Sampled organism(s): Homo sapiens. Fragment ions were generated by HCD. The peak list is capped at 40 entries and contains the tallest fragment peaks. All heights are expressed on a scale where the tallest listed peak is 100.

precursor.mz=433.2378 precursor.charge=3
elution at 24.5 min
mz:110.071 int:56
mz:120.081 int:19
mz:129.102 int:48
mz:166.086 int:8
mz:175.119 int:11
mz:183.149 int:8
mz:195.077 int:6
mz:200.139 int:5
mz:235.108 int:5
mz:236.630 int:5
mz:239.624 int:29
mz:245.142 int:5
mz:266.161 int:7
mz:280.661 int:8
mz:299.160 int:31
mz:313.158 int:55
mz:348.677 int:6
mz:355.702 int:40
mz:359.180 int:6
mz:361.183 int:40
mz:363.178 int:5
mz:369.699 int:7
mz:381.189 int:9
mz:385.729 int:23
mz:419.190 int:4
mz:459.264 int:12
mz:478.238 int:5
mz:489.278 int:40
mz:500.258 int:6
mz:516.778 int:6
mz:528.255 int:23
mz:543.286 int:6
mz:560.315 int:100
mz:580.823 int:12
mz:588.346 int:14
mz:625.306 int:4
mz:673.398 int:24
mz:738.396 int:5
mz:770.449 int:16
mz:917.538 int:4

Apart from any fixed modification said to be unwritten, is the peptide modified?
Nope.

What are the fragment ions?
560.315: y5, 110.071: immonium H, 313.158: b5^2+, 361.183: y3, 489.278: y4, 673.398: y6, 528.255: b4, 385.729: y7^2+, 120.081: immonium F, 770.449: y7, 580.823: y10^2+, 459.264: y8^2+, 175.119: y1, 381.189: b3, 280.661: y5^2+, 369.699: b6^2+, 266.161: b2, 543.286: y5-NH3, 500.258: a4, 516.778: y9^2+, 245.142: y4^2+, 236.630: y4-NH3^2+, 200.139: internal-AK, 363.178: b3-H2O, 738.396: b6, 625.306: b5

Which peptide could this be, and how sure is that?
#1 HKDFPIAKGER (confidence 99%)

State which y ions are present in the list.
y1, y3, y4, y5, y6, y7, y8, y9 and y10.

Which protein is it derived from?
Carbonic anhydrase 2 (CA2, P00918), residues 17 to 27.